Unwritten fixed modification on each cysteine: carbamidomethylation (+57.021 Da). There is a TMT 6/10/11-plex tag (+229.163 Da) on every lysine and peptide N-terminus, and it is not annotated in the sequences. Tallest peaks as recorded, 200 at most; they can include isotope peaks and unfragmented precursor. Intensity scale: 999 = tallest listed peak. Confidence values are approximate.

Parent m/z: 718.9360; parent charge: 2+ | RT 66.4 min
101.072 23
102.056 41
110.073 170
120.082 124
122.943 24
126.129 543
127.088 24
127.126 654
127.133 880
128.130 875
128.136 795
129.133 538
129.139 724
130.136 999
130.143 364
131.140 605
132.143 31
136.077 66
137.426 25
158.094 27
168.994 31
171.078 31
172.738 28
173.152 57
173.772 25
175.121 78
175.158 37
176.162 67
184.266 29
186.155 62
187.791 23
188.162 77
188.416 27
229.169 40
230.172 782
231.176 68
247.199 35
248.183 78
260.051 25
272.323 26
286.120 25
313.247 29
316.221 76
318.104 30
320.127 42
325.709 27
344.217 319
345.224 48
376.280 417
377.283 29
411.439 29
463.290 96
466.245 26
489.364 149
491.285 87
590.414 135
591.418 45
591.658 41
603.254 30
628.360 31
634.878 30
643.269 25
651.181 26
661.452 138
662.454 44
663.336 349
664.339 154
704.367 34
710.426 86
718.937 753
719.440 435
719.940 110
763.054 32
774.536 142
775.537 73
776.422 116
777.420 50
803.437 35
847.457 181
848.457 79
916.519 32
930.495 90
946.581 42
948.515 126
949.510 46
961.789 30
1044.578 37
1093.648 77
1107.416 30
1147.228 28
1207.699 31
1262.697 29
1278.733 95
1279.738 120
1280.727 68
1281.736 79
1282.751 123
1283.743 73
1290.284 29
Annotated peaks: reporter (130.136), reporter (127.133), reporter (128.130), reporter (128.136), whole tag (230.172), prec++ (718.937), reporter (129.139), reporter (127.126), reporter (131.140), reporter (126.129), reporter (129.133), prec++ iso1 (719.440), y(1) (376.280), reporter (130.143), b(4) (663.336), b(1) (344.217), b(6) (847.457), b(4) iso1 (664.339), y(2) (489.364), y(5) (774.536), y(4) (661.452), y(3) (590.414), b(7) (948.515), immonium F (120.082), b(5) (776.422), prec++ iso2 (719.940), a(2) (463.290), b(7)-H2O (930.495), b(2) (491.285), prec-NH3++ (710.426), b(6) iso1 (848.457), y(8) (1093.648), a(1) (316.221), y(5) iso1 (775.537), whole tag iso1 (231.176), b(5) iso1 (777.420), b(1) iso1 (345.224), b(7) iso1 (949.510), y(3) iso1 (591.418), y(4) iso1 (662.454), FGD internal (320.127), y(7) (946.581), b(8)-NH3 (1044.578), reporter iso1 (132.143), y(1) iso1 (377.283)
ID: NFGDLATIK
Match confidence: confident, 99%
Other contenders: n/a
PTMs: only the fixed ones
Formula: C60[13C]8H111N13[15N]2O18
Monoisotopic mass: 1435.8441 Da
Precursor mass error: +9.3 ppm
Cleavages seen: 7 of 8
Source protein: Macrophage mannose receptor 1 (Mrc1, Q61830)
Position in protein: 831-839

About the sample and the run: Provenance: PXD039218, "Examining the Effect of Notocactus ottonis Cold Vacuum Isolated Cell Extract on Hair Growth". Conditions of this sample: organism: Mus musculus; material: skin; treatment: vehicle (propylene glycol, ethanol, water); time: 1 week; fraction: 4. Digestion was done with trypsin. MS2 spectra: HCD, acquired on Q Exactive.